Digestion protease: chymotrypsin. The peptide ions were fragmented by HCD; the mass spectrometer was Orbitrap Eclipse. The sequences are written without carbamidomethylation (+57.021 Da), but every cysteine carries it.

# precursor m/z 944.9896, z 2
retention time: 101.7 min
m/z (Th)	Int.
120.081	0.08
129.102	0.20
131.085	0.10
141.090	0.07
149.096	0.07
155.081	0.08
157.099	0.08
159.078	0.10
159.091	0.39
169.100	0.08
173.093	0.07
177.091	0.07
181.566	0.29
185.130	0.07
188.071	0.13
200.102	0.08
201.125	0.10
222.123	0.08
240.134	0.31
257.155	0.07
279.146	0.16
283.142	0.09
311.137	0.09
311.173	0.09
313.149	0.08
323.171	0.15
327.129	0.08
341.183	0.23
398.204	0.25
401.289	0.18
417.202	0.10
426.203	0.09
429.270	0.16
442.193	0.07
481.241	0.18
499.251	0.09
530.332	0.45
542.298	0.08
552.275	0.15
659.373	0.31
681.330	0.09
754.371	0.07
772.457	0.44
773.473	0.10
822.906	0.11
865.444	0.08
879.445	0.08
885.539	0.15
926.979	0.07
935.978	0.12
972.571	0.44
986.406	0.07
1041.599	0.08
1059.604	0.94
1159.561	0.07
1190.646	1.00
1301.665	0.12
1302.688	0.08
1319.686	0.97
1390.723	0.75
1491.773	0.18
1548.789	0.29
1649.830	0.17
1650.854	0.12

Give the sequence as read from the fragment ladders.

At charge 2+, a precursor m/z of 944.9896 gives a neutral mass of 1887.965 Da.

In the y series, reading runs from the C-terminus and begins at water plus a proton (19.018):
y? 401.289: +382.271 = a gap that this step does not resolve
y? 530.332: +129.043 = E
y? 659.373: +129.041 = E
y? 772.457: +113.084 = L/I
y? 885.539: +113.082 = L/I
y? 972.571: +87.032 = S
y? 1059.604: +87.033 = S
y? 1190.646: +131.042 = M
y? 1319.686: +129.040 = E
y? 1390.723: +71.037 = A
y? 1491.773: +101.050 = T
y? 1548.789: +57.016 = G
y? 1649.830: +101.041 = T
From the last y ion to the whole peptide (MH+): 239.14 = a gap that this step does not resolve

Reading from the N-terminal end, the b series starts at a proton (1.007):
b? 240.134: +239.127 = a gap that this step does not resolve
b? 341.183: +101.049 = T
b? 398.204: +57.021 = G
b? 499.251: +101.047 = T

Sequence with mass gaps: <239.127>TGTAEMSSLLEE<382.271>. Any L could be I.

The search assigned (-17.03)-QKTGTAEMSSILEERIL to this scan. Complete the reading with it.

(-17.03)-QK weighs 239.127, for the gap of 239.127.
RIL weighs 382.269, for the gap of 382.271.
Total: 1887.961 Da calculated, 1887.965 Da from the precursor.

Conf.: very high, 99%
Peak annotations:
| m/z | ion |
|---|---|
| 1190.646 | y_10 |
| 1319.686 | y_11 |
| 1059.604 | y_9 |
| 1390.723 | y_12 |
| 530.332 | y_4 |
| 972.571 | y_8 |
| 772.457 | y_6 |
| 659.373 | y_5 |
| 240.134 | b_2 |
| 1548.789 | y_14 |
| 398.204 | b_4 |
| 341.183 | b_3 |
| 401.289 | y_3 |
| 481.241 | b_5-H2O |
| 1491.773 | y_13 |
| 1649.830 | y_15 |
| 552.275 | b_6-H2O |
| 323.171 | b_3-H2O |
| 885.539 | y_7 |
| 1301.665 | y_11-H2O |
| 935.978 | prec-H2O^2+ |
| 822.906 | b_15^2+ |
| 201.125 | int SI |
| 159.078 | int TG |
| 499.251 | b_5 |
| 879.445 | b_16^2+ |
| 155.081 | int TA-H2O |
| 1041.599 | y_9-H2O |
| 222.123 | b_2-H2O |
| 173.093 | int TA |